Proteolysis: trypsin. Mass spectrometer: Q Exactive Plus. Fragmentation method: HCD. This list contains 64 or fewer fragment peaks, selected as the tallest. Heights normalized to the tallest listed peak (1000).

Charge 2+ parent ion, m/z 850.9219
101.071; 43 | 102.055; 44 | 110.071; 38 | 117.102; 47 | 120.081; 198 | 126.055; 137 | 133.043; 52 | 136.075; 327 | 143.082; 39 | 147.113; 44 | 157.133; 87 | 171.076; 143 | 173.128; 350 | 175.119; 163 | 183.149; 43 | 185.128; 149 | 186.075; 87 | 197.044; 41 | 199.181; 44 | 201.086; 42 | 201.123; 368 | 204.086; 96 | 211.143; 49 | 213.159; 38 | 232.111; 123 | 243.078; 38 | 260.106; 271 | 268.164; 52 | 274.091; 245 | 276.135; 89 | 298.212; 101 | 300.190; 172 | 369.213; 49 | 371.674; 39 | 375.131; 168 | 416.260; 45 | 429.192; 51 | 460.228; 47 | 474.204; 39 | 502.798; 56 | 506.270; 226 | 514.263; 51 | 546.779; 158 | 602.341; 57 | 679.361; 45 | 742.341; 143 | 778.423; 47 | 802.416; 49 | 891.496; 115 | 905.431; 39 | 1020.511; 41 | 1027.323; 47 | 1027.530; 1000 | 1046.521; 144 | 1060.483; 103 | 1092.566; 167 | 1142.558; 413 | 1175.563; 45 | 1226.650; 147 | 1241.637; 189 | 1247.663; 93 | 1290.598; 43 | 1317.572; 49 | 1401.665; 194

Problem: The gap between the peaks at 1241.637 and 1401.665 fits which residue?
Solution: Difference 160.028, in line with cysteine (C) with carbamidomethylation (residue mass 160.031).

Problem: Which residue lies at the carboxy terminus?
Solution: Arginine [R].

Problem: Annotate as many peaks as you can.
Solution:
m/z 1027.530: y8
m/z 1142.558: y9
m/z 201.123: b2
m/z 173.128: a2
m/z 260.106: int. VC[Carbamidomethyl]
m/z 1401.665: y11
m/z 1241.637: y10
m/z 300.190: b3
m/z 375.131: int. C[Carbamidomethyl]VD
m/z 175.119: y1
m/z 742.341: y12-NH3++
m/z 232.111: int. VC[Carbamidomethyl]-CO
m/z 602.341: y4
m/z 133.043: immonium C(cam)
m/z 514.263: y8++
m/z 802.416: y6
m/z 460.228: b4
m/z 416.260: y3
m/z 102.055: immonium E
m/z 101.071: immonium Q
m/z 201.086: int. AE
m/z 474.204: int. VC[Carbamidomethyl]VD
m/z 213.159: int. IV

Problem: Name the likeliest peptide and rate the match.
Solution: SIVC[Carbamidomethyl]VDPQAEWIQR
Probability: 99%

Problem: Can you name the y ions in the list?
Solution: y1, y3, y4, y6, y8, y9, y10 and y11.

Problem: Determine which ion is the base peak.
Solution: m/z 1027.530 represents y8, namely the last 8 residues (PQAEWIQR), charge 1+.

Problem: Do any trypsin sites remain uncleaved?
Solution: Missed cleavages: none.